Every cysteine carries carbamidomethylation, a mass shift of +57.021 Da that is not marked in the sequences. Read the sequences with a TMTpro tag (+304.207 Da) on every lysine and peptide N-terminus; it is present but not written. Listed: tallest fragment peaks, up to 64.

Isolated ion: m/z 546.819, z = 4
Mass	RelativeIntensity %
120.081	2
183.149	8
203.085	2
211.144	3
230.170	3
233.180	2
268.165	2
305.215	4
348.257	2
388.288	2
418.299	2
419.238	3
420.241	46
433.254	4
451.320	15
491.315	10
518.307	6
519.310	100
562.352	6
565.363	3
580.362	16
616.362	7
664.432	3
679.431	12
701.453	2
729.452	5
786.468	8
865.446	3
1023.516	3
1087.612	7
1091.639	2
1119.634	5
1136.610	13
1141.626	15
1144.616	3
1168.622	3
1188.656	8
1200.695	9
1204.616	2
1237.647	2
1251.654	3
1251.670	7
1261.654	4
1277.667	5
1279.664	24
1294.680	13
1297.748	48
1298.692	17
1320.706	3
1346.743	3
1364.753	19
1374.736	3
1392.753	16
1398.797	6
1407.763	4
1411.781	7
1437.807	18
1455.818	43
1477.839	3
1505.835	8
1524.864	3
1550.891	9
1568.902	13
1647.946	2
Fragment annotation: none made
Assignment: unknown

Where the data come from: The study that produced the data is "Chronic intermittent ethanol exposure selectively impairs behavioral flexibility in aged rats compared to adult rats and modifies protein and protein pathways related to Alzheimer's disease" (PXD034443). The sample originates from Rattus norvegicus. Sample details: material: hippocampus; time: aged (70 weeks old at start); tmt mix: ethanol gavage and water gavage rats; fraction: 9. The protein sample was treated with trypsin for digestion. Data acquired on Q Exactive HF.